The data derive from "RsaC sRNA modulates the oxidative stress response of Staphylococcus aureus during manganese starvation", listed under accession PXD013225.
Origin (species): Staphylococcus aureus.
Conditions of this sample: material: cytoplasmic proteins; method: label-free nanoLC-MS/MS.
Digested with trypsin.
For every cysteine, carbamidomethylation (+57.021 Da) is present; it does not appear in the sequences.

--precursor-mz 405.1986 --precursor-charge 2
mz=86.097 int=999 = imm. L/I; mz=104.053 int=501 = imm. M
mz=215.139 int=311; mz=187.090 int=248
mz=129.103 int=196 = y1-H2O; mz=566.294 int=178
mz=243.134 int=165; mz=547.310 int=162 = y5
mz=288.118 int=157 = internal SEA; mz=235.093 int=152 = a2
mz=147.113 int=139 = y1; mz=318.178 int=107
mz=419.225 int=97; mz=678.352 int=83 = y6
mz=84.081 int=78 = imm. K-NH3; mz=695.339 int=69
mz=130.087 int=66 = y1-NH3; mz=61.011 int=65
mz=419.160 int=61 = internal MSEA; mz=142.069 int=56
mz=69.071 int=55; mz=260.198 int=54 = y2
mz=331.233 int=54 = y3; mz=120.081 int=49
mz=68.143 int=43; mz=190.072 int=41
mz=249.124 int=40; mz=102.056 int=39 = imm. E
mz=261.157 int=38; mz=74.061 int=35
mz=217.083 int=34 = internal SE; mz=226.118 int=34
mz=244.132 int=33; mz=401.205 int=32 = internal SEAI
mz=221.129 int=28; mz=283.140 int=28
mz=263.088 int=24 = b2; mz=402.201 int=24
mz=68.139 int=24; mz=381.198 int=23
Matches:
- MMSEAIK, probability 99%
Mods: none | Formula: C33H60N8O11S2 | Monoisotopic mass: 808.3823 Da | Matched intensity: 61% | Cleavages seen: 5 of 6 | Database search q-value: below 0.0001 | Measured neutral mass: 808.383 Da | Order not shown by the fragments: S3-E4
Probably co-isolated: IEFTGNK (2+), giving 243.13: b2, 261.16: y2, 318.18: y3, 419.23: y4, 566.29: y5, 695.34: y6